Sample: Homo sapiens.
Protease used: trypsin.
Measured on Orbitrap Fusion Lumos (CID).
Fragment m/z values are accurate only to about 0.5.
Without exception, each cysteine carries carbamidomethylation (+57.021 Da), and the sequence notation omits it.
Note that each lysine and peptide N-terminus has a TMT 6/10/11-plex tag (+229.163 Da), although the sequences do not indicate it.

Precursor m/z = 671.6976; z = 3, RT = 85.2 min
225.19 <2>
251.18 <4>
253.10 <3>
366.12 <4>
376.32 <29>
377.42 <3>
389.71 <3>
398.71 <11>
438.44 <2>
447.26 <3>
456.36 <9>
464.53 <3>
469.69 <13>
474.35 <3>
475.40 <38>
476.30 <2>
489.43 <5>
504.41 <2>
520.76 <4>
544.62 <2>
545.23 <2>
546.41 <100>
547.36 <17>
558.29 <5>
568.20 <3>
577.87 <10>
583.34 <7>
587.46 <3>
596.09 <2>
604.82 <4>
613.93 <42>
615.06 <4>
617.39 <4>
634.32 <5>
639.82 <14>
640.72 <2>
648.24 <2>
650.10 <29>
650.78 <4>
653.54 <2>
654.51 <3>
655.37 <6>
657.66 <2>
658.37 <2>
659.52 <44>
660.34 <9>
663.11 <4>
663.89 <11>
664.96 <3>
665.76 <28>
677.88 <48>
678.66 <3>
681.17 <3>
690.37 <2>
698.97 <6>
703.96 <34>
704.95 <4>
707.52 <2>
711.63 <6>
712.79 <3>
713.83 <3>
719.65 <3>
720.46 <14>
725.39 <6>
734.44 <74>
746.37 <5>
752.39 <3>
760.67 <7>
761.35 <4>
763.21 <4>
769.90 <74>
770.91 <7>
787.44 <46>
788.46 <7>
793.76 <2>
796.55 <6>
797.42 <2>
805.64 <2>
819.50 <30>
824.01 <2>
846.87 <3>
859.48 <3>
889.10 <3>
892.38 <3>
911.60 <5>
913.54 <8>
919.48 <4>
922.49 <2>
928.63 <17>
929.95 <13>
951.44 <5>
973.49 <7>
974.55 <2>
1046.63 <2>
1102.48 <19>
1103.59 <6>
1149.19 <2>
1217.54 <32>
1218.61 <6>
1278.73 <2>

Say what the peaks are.
376.32: y_1 +K, 475.40: y_2 +V, 546.41: y_3 +A, 659.52: y_4 +L, 796.55: y_5 +H, 398.71: y_5²⁺, 911.60: y_6 +D, 456.36: y_6²⁺, 613.93: y_8²⁺ +WE, 558.29: b_3 +NLT, 787.44: b_5 +ND, 973.49: b_6 +W, 1102.48: b_7 +E, 1217.54: b_8 +D, 677.88: b_9²⁺ +H, 734.44: b_10²⁺ +L, 769.90: b_11²⁺ +A, 819.50: b_12²⁺ +V, 655.37: b_4-NH3, 665.76: precursor-H2O³⁺, 377.42: y_1 iso1, 476.30: y_2 iso1, 547.36: y_3 iso1, 660.34: y_4 iso1, 788.46: b_5 iso1, 797.42: y_5 iso1, 974.55: b_6 iso1, 1103.59: b_7 iso1, 1218.61: b_8 iso1

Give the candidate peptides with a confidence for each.
NLTNDWEDHLAVK
P(correct): 99%
Alternative assignments: none

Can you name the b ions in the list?
b3, b5, b6, b7, b8, b9, b10, b11 and b12.

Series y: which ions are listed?
y1, y2, y3, y4, y5, y6 and y8.

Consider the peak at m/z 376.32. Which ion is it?
m/z 376.32 is labelled y_1, which refers to the last residue (K), charge 1+.

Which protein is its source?
Heat shock protein HSP 90-alpha A2 (HSP90AA2P, Q14568), residues 314 to 326.